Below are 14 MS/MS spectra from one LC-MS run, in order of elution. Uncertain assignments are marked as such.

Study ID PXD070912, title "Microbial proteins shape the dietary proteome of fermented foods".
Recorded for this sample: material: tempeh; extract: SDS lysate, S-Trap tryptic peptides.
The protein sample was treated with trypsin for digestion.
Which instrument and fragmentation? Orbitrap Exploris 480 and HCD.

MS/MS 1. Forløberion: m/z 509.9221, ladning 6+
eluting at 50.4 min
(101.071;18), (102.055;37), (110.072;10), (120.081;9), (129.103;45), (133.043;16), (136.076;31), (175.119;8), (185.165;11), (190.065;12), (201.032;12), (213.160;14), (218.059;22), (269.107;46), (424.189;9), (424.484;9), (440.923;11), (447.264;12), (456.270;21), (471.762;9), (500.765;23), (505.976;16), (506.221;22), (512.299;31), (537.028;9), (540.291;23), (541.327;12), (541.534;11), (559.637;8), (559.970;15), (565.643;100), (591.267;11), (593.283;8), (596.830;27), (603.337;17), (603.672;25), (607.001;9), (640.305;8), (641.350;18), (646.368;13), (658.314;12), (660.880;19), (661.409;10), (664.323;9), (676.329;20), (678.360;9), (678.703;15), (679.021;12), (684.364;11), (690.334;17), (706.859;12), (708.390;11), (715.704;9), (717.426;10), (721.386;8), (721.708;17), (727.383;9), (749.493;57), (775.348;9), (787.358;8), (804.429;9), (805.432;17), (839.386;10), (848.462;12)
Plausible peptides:
1. GC(cam)ETRN(deam)GVEENIC(cam)TLKLHENIARPSR (moderate)
2. GC(cam)ETRNGVEEN(deam)IC(cam)TLKLHENIARPSR (very weak)
3. GC(cam)ETRNGVEENIC(cam)TLKLHENIARPSR at M+1 (very weak)
Labelled peaks for the leading candidate: E immonium 102.055, H immonium 110.072, C(cam) immonium 133.043, y1 175.119, a2 190.065, b2 218.059, y11+++ 440.923, y8++ 471.762, y13+++ 512.299, y9++ 540.291, y14+++ 565.643, y10++ 596.830, y15+++ 603.337, y15+++ 13C 603.672, y16+++ 641.350, y11++ 660.880, y17+++ 684.364, y12++ 717.426, y18+++ 727.383

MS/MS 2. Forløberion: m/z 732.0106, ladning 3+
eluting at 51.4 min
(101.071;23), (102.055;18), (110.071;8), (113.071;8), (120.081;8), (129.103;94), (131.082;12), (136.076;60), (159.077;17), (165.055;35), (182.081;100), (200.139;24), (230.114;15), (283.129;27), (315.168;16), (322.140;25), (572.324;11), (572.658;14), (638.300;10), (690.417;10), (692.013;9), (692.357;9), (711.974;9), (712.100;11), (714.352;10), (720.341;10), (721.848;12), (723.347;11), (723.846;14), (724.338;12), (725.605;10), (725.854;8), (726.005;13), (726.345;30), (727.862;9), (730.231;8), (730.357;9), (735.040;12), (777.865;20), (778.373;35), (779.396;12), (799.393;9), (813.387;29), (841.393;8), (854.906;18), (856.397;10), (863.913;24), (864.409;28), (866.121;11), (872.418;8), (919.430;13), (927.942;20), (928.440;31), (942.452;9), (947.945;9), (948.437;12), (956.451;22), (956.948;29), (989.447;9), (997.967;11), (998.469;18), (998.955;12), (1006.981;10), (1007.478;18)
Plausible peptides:
1. AKDYGSYAQGRIN(deam)EATQGTY (very weak)
2. AKDYGSYAQ(deam)GRINEATQGTY (very weak)
Localization is not certain.
Labelled peaks for the leading candidate: Q immonium 101.071, E immonium 102.055, internal GT-CO 131.082, Y immonium 136.076, internal GT 159.077, y1 182.081, b2 200.139, internal TQ 230.114, y2 283.129, b3 315.168, y3-H2O 322.140, parent-H2O+++ 726.005, parent-NH3+++ 726.345, b14++ 777.865, y14-NH3++ 778.373, b15++ 813.387, b16-H2O++ 854.906, b8 856.397, b16++ 863.913, b16++ 13C 864.409, b17-NH3++ 919.430, b17++ 927.942, b17++ 13C 928.440, b18-NH3++ 947.945, b18++ 956.451, b18++ 13C 956.948, y18-NH3++ 989.447, b19-H2O++ 997.967, b19-NH3++ 998.469, b19++ 1006.981, b19++ 13C 1007.478

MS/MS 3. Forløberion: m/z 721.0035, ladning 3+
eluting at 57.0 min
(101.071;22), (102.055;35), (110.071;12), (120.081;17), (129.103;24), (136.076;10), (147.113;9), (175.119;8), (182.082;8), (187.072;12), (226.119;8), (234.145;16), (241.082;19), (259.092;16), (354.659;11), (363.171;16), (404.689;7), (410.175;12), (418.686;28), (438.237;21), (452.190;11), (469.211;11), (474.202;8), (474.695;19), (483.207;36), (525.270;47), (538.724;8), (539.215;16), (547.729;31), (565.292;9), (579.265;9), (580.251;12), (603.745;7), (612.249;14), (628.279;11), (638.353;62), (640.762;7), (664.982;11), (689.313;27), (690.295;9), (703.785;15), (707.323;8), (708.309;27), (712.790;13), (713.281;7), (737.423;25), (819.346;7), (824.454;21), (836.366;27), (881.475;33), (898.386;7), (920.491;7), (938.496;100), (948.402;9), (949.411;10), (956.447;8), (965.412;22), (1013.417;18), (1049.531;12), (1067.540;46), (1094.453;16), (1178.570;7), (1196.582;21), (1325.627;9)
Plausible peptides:
1. Q(deam)GQHQQQEEEGGSVLSGFSK (strong)
2. QGQ(deam)HQQQEEEGGSVLSGFSK (very weak)
Localization is not certain.
Elemental formula: C89H137N27O36 | Calculated monoisotopic mass: 2159.9720 Da | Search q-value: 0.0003
Labelled peaks for the leading candidate: Q immonium 101.071, a1 102.055, H immonium 110.071, F immonium 120.081, y1-H2O 129.103, y1 147.113, b2 187.072, y2 234.145, internal EE-H2O 241.082, internal EE 259.092, b6++ 354.659, b7-NH3++ 410.175, b7++ 418.686, y4 438.237, b4 452.190, b8-H2O++ 474.202, b8-NH3++ 474.695, b8++ 483.207, y5 525.270, b9-H2O++ 538.724, b9-NH3++ 539.215, b9++ 547.729, b5 580.251, b10++ 612.249, y6 638.353, b11++ 640.762, b6-H2O 690.295, b13-H2O++ 703.785, b6 708.309, b13++ 712.790, y7 737.423, b7-NH3 819.346, y8 824.454, b7 836.366, y9 881.475, y10-H2O 920.491, y10 938.496, b8 965.412, y11-H2O 1049.531, y11 1067.540, b9 1094.453, y12-H2O 1178.570, y12 1196.582, y13 1325.627

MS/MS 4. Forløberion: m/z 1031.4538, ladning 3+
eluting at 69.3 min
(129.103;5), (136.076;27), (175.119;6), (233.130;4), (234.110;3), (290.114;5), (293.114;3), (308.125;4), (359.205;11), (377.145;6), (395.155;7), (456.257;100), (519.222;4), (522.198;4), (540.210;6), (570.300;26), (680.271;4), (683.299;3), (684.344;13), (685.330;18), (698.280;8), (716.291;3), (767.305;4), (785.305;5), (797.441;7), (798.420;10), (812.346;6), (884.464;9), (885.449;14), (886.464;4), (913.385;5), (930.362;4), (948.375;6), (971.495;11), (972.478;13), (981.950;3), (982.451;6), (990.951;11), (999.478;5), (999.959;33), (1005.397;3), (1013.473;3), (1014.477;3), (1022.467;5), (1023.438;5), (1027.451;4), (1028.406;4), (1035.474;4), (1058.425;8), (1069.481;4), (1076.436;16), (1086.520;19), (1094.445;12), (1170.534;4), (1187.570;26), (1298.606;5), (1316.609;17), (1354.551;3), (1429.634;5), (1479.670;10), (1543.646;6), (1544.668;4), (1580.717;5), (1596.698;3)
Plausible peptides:
1. GSYSYGTSYGAPYGTTYETNSSIN(deam)NPPSR (moderate)
2. GSYSYGTSYGAPYGTTYETN(deam)SSINNPPSR (very weak)
Localization is not certain.
Labelled peaks for the leading candidate: Y immonium 136.076, y1 175.119, b3-H2O 290.114, internal YE 293.114, b3 308.125, y3 359.205, b4-H2O 377.145, b4 395.155, y4 456.257, b5-H2O 540.210, y5 570.300, y6 685.330, b7-H2O 698.280, b7 716.291, b8-H2O 785.305, y7 798.420, y8 885.449, b9-H2O 948.375, y9 972.478, y18-H2O++ 990.951, y18++ 999.959, b10-H2O 1005.397, y19++ 1035.474, b11-H2O 1076.436, y10 1086.520, b11 1094.445, y11-NH3 1170.534, y11 1187.570, y12-H2O 1298.606, y12 1316.609, b13 1354.551, y13 1479.670, y14 1580.717

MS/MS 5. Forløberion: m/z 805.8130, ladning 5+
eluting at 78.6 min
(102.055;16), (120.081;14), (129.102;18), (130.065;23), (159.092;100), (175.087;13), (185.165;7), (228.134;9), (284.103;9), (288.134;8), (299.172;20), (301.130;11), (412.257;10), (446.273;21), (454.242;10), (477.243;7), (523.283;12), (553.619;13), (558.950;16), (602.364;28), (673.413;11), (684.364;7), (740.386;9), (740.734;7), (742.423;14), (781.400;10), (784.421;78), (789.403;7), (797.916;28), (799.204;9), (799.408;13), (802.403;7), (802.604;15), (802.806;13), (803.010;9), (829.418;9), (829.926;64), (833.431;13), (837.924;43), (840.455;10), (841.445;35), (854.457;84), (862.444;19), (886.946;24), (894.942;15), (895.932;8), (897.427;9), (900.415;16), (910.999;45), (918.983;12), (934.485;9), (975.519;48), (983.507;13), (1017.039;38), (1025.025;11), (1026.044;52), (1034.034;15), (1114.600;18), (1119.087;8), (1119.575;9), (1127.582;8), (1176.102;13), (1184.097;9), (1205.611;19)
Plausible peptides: none found

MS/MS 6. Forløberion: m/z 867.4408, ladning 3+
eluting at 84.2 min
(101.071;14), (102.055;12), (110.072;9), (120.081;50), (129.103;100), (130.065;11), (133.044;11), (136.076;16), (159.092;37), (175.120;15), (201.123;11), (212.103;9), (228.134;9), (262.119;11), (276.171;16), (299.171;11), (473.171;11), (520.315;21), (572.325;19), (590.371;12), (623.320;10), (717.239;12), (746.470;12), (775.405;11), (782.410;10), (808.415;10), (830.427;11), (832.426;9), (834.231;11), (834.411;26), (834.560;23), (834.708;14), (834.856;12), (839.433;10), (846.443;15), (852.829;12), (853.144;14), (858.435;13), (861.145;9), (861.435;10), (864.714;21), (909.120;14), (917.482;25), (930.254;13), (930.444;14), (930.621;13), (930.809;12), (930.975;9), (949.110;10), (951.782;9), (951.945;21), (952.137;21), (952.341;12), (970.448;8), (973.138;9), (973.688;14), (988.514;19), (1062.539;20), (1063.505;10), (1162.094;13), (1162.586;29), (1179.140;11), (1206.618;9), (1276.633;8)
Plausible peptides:
1. FKAEFPIFDKVDVN(deam)GDNAAPLYK at M+1 (weak)
2. FKAEFPIFDKVDVNGDNAAPLYK at M+2 (very weak)
3. FKAEFPIFDKVDVNGDN(deam)AAPLYK at M+1 (very weak)
A deamidated peptide is hard to tell from a heavier isotope of the unmodified one.
Labelled peaks for the leading candidate: E immonium 102.055, F immonium 120.081, y1-H2O 129.103, Y immonium 136.076, b2 276.171, y4 520.315, b5 623.320, parent-NH3+++ 861.435, y19++ 1062.539, y10 1063.505, y11 1162.586, b10-NH3 1206.618

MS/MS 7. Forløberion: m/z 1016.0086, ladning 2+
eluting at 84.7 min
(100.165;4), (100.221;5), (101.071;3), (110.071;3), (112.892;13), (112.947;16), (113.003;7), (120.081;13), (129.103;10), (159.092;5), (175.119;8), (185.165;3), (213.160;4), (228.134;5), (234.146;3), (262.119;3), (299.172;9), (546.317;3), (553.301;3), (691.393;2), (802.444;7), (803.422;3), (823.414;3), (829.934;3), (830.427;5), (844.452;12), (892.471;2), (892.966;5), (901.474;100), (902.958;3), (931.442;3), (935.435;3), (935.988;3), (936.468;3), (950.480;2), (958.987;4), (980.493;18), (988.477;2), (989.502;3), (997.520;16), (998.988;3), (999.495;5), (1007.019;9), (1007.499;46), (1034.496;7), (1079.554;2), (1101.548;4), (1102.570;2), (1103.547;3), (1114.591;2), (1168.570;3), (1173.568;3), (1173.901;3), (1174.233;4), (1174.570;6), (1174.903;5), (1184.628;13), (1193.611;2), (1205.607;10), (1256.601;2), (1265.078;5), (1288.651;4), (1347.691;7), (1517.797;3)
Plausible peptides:
1. NN(deam)NPFSFLVPPQESQRR (moderate)
Labelled peaks: Q immonium 101.071, F immonium 120.081, y1 175.119, internal LV-CO 185.165, internal LV 213.160, y4 546.317, y6 803.422, y14++ 844.452, y15-H2O++ 892.471, y15-NH3++ 892.966, y15++ 901.474, b8 935.435, y16-NH3++ 950.480, y16++ 958.987, y8-NH3 980.493, y8 997.520, parent-NH3++ 1007.499, b9 1034.496, y9-NH3 1079.554

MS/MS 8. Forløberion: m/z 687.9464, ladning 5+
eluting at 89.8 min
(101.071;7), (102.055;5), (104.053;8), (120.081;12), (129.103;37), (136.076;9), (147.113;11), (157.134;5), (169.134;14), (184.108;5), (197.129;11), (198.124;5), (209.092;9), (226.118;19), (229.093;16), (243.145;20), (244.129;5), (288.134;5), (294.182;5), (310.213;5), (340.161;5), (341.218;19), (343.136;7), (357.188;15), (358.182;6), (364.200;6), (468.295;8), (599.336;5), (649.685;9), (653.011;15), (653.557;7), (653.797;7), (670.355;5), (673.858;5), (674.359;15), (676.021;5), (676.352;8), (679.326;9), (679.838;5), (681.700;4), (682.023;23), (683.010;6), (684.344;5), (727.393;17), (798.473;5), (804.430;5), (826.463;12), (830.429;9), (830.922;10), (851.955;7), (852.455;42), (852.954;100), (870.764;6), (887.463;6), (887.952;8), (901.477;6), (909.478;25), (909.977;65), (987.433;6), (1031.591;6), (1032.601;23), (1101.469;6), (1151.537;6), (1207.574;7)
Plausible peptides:
1. RTPLMQVPVLVDLN(deam)GNHLWVNC(cam)EQHYSSK (weak)
2. RTPLMQVPVLVDLNGN(deam)HLWVNC(cam)EQHYSSK (very weak)
3. RTPLMQVPVLVDLNGNHLWVN(deam)C(cam)EQHYSSK (very weak)
Localization is not certain.
Labelled peaks for the leading candidate: Q immonium 101.071, E immonium 102.055, M immonium 104.053, y1-H2O 129.103, Y immonium 136.076, y1 147.113, b6++ 364.200, b4 468.295, b5 599.336, parent-H2O^5 684.344, b6 727.393, b7 826.463, y22+++ 870.764, y16++ 987.433, y20++ 1207.574

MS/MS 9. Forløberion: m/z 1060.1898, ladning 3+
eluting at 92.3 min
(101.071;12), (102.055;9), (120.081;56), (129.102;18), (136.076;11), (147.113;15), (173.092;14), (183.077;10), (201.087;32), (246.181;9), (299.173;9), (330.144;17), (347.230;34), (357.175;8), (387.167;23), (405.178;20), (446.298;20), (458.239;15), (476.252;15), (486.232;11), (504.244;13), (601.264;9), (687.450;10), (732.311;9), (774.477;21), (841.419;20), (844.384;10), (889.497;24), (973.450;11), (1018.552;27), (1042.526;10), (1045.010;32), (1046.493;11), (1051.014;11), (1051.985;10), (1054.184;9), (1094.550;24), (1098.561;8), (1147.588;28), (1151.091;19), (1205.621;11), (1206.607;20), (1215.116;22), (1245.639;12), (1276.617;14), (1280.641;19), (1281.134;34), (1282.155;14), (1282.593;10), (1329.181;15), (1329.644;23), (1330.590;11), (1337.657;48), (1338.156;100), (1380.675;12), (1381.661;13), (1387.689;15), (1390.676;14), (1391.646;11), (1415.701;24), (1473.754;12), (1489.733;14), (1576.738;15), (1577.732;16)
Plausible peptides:
1. EAFGVNMQIVRNLQGEN(deam)EEEDSGAIVTVK at M+1 (very weak)
2. EAFGVN(deam)MQIVRNLQGEN(deam)EEEDSGAIVTVK (very weak)
3. EAFGVN(deam)MQIVRNLQ(deam)GENEEEDSGAIVTVK (very weak)
4. EAFGVN(deam)MQIVRN(deam)LQGENEEEDSGAIVTVK (very weak)
Labelled peaks for the leading candidate: Q immonium 101.071, a1 102.055, F immonium 120.081, y1-H2O 129.102, y1 147.113, a2 173.092, b2-H2O 183.077, b2 201.087, y2 246.181, internal LQG 299.173, b3-H2O 330.144, y3 347.230, b4-H2O 387.167, b4 405.178, y4 446.298, a5 476.252, b5-H2O 486.232, b5 504.244, b6-NH3 601.264, y7 687.450, b7-NH3 732.311, y8 774.477, y16-H2O++ 844.384, y9 889.497, b9-NH3 973.450, y10 1018.552, y19++ 1045.010, parent-NH3+++ 1054.184, y20++ 1094.550, y11 1147.588, y21++ 1151.091, y22-NH3++ 1206.607, y22++ 1215.116, b11 1245.639, y12 1276.617, y23++ 1280.641, y23++ 13C 1281.134, y24++ 1337.657, y24++ 13C 1338.156, y13 1391.646, y26++ 1415.701, y15 1577.732

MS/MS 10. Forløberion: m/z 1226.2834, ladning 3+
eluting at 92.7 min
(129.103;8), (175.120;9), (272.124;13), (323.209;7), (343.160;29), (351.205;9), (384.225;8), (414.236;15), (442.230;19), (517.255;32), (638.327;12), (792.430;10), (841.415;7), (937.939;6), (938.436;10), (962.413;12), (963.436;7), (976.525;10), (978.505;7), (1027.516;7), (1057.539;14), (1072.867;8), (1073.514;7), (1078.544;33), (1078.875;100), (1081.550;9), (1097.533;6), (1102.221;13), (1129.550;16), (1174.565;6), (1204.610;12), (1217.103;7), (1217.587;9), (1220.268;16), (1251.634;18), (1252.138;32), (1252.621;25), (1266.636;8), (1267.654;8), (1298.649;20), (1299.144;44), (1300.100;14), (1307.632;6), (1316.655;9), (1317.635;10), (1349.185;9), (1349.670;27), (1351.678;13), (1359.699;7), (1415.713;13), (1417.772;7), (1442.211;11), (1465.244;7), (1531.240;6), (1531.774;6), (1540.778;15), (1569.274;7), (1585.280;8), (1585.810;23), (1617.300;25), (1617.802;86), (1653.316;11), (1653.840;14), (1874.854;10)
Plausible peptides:
1. VN(deam)GVAPGPVWTPIQPASKPAEM(ox)IQNLGC(cam)EVPMNR at M+2 (strong)
Elemental formula: C160H256N44O49S3 | Calculated monoisotopic mass: 3673.8055 Da
Labelled peaks: y1 175.120, b3 272.124, internal N(deam)GVA 343.160, internal PGPV 351.205, internal PASK 384.225, a5 414.236, b5 442.230, y4 517.255, internal PGPVWT 638.327, b9 792.430, y16++ 937.939, y16++ 13C 938.436, y8 962.413, b20-NH3++ 976.525, b10 978.505, y20++ 1129.550, y23-CH4SO++ 1266.636, y23++ 1298.649, y23++ 13C 1299.144, y24++ 1349.185, b14 1417.772, y25++ 1442.211, y27-H2O++ 1531.240, y27-NH3++ 1531.774, b16 1585.810, y29++ 1617.300, y29++ 13C 1617.802, y16 1874.854

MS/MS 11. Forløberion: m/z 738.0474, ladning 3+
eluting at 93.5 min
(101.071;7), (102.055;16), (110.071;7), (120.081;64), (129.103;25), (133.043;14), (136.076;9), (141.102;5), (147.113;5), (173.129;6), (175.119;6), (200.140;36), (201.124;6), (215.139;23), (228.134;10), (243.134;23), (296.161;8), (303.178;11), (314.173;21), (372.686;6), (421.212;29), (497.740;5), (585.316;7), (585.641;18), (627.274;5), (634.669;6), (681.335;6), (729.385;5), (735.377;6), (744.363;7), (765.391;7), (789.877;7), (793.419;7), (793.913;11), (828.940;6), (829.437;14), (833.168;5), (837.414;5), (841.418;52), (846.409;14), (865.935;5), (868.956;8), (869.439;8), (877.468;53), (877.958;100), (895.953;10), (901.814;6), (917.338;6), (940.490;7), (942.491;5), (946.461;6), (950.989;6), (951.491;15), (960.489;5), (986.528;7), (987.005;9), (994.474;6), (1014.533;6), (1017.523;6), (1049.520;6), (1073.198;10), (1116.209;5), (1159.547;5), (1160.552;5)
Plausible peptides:
1. QVKN(-nh3)NNPFSFLVPPQESQR (very weak)
2. QVKNNN(-nh3)PFSFLVPPQESQR (very weak)
3. QVKNN(-nh3)NPFSFLVPPQESQR (very weak)
Localization is not certain.
Labelled peaks for the leading candidate: a1 101.071, E immonium 102.055, F immonium 120.081, y1 175.119, a2 200.140, b2 228.134, y2 303.178, y6++ 372.686, y7++ 421.212, b9-H2O++ 497.740, b6 681.335, y6 744.363, y7 841.418, y8 940.490, b17-H2O++ 946.461, b9-H2O 994.474, b10 1159.547, b10 13C 1160.552

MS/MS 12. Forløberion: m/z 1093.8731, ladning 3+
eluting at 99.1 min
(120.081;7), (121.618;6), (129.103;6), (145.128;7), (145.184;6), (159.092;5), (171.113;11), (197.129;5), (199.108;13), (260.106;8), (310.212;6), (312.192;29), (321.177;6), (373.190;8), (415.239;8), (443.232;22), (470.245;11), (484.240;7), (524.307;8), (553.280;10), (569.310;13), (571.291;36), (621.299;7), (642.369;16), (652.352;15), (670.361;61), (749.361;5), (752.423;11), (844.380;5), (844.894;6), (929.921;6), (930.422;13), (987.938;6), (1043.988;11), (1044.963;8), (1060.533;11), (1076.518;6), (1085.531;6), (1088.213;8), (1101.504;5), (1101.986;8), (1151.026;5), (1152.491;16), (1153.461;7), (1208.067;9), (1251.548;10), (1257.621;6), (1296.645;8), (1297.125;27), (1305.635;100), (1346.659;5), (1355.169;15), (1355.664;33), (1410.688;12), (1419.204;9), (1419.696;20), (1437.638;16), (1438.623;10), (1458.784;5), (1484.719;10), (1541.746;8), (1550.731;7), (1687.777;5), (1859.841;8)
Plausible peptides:
1. TPLMQVPVLVDLN(deam)GNHLWVNC(cam)EQHYSSK (moderate)
2. TPLMQVPVLVDLNGN(deam)HLWVNC(cam)EQHYSSK (very weak)
Localization is not certain.
Labelled peaks for the leading candidate: y1-H2O 129.103, W immonium 159.092, a2 171.113, internal VP 197.129, b2 199.108, internal MQ 260.106, internal PVL 310.212, b3 312.192, y3 321.177, internal LMQ 373.190, a4 415.239, b4 443.232, internal PLMQ 470.245, y4 484.240, internal PVLVD 524.307, b5-H2O 553.280, internal PLMQV 569.310, b5 571.291, y5 621.299, a6 642.369, b6-H2O 652.352, b6 670.361, y6 749.361, y13++ 844.380, y15++ 929.921, y15++ 13C 930.422, y17++ 1043.988, parent-NH3+++ 1088.213, y18++ 1101.504, y19++ 1151.026, y9 1152.491, y10 1251.548, b22-NH3++ 1257.621, y22-NH3++ 1297.125, y22++ 1305.635, y23-NH3++ 1346.659, y23++ 1355.169, y23++ 13C 1355.664, y24-NH3++ 1410.688, y24++ 1419.204, y24++ 13C 1419.696, y11 1437.638, y25++ 1484.719, y12 1550.731, y13 1687.777

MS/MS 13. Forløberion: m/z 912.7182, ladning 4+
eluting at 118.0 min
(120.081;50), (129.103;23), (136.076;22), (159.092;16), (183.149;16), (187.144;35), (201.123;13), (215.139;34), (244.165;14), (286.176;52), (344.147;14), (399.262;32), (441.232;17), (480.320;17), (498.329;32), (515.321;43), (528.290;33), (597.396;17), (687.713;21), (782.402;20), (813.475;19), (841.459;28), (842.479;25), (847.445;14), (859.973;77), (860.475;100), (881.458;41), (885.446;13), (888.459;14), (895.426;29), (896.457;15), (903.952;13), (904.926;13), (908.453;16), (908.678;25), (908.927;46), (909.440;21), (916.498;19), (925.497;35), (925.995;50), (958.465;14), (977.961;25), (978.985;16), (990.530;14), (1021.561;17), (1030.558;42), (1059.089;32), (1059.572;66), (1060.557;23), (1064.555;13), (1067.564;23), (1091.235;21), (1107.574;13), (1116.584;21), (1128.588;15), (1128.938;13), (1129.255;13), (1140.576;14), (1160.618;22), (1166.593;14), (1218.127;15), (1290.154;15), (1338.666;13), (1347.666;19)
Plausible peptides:
1. TLALVVEDIDGSDSDGPIMPWTHWVVANIPATVK at M+1 (strong)
Elemental formula: C165H256N40O51S | Calculated monoisotopic mass: 3645.8389 Da | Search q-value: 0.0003
Labelled peaks: y1-H2O 129.103, W immonium 159.092, a2 187.144, y4-NH3++ 201.123, b2 215.139, b3 286.176, internal VED 344.147, b4 399.262, b5-H2O 480.320, b5 498.329, y5 515.321, b6 597.396, y8 813.475, b8 841.459, y15++ 859.973, y15++ 13C 860.475, y16-H2O++ 916.498, y16++ 925.497, y16++ 13C 925.995, y18-H2O++ 1021.561, y18++ 1030.558, y20-H2O++ 1107.574, y20++ 1116.584

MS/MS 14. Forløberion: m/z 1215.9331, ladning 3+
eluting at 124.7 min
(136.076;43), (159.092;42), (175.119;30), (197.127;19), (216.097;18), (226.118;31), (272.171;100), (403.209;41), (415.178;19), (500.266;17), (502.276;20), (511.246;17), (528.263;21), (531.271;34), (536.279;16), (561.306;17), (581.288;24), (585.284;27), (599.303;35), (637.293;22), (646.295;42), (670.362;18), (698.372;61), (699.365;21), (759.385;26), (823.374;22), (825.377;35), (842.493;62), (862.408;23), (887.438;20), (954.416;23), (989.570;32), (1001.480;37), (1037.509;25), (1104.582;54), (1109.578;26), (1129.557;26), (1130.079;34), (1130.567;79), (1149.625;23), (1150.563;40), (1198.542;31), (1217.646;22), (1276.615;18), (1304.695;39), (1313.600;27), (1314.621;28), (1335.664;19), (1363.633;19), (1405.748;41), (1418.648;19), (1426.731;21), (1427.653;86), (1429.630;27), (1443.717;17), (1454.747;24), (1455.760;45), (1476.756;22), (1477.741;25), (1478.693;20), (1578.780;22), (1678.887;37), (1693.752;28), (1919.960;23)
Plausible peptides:
1. HNIGQTSSPDIYNPQAGSVTTATSLDFPALSWLR at M+1 (strong)
Elemental formula: C161H246N44O53 | Calculated monoisotopic mass: 3643.7907 Da
Labelled peaks: Y immonium 136.076, W immonium 159.092, y1 175.119, internal AGS 216.097, y4 561.306, b8 825.377, y7 842.493, b16++ 862.408, y8 989.570, y9 1104.582, y21++ 1109.578, b11 1150.563, y10 1217.646, y11 1304.695, b12 1313.600, y12 1405.748, b13 1427.653, y13 1476.756, y15 1678.887